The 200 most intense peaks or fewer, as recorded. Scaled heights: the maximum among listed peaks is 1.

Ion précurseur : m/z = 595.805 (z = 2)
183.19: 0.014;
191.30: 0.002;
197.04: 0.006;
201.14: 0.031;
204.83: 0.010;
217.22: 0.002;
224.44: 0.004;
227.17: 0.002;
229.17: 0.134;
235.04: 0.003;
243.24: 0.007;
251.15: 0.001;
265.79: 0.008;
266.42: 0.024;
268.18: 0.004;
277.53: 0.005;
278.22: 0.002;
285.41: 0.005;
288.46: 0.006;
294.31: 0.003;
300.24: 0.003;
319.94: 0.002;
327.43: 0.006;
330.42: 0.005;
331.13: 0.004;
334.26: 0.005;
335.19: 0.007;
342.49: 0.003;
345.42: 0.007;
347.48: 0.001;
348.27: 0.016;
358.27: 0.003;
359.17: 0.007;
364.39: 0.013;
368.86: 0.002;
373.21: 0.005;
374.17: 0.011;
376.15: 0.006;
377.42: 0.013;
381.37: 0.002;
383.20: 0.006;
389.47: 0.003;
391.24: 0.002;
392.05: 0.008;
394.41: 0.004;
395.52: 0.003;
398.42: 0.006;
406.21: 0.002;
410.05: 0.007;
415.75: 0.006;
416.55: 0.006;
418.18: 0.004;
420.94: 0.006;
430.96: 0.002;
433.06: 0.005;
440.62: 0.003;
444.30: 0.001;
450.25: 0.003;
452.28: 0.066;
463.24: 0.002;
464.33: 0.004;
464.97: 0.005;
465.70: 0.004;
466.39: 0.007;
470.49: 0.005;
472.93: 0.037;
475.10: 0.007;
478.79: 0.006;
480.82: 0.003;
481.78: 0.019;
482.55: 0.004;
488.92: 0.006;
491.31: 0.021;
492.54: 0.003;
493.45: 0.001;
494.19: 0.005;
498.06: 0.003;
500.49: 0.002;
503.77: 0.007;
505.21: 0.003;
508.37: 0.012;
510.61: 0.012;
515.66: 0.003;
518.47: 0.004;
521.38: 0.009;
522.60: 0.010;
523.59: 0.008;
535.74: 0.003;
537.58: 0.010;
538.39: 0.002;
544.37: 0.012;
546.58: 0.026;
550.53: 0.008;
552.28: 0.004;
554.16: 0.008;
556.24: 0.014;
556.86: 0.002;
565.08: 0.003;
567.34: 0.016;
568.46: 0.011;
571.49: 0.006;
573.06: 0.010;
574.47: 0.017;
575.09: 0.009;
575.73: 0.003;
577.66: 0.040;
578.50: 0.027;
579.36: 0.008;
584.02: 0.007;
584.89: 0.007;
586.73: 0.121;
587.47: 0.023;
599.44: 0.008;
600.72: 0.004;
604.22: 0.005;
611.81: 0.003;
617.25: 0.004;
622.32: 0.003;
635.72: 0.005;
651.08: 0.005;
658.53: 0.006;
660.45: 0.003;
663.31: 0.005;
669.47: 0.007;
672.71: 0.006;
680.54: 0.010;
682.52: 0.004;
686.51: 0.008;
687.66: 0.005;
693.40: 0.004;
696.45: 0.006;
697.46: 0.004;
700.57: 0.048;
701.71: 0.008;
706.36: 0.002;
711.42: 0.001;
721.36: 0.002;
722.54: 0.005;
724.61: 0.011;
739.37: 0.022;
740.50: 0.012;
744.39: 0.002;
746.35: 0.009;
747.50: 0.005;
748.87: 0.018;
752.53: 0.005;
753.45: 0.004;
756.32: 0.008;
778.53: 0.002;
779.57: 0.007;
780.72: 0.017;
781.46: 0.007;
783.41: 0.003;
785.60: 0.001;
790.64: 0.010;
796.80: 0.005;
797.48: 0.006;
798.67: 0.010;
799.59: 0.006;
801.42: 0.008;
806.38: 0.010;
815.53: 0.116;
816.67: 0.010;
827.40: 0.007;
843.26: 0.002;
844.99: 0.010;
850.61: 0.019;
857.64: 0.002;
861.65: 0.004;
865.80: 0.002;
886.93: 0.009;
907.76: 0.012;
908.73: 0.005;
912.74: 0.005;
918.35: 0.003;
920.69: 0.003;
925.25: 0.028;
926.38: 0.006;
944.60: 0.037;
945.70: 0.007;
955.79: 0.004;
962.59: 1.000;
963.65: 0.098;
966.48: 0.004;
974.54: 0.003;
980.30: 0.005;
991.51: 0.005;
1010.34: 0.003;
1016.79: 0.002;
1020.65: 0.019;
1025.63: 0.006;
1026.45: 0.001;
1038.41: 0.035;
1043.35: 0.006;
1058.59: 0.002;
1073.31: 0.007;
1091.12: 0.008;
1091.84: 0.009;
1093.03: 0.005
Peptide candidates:
  VEFDTFGELK[Label:13C(6)] 99%
Mods: a heavy SILAC label on K10 | Theoretical neutral mass: 1189.5962 Da | Bonds covered: 7 of 9 | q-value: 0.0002 | Protein: Fumarate hydratase, mitochondrial (Fh, P97807) | Protein positions: 49-58 | Residues the ladder does not order: T5-F6, G7-E8
Marked peaks:
201.14 → a2
229.17 → b2
266.42 → y2
452.28 → y4
472.93 → y8-H2O(2+)
491.31 → b4
546.58 → y9(2+)
586.73 → precursor-H2O(2+)
700.57 → y6
701.71 → y6 isotope
739.37 → b6
740.50 → b6 isotope
815.53 → y7
816.67 → y7 isotope
944.60 → y8-H2O
945.70 → y8-H2O isotope
962.59 → y8
963.65 → y8 isotope
1038.41 → b9

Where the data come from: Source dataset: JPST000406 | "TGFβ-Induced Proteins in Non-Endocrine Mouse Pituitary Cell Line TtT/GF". The sample derives from Mus musculus. Experimental condition: strain: TtT/GF; material: cultured cells; silac mix: vehicle (light) and SB431542 TGFβ receptor I inhibitor (heavy); fraction: fraction 2. Proteolysis was carried out with trypsin. What were the spectra measured on? LTQ Orbitrap. Fragment m/z values are accurate only to about 0.5.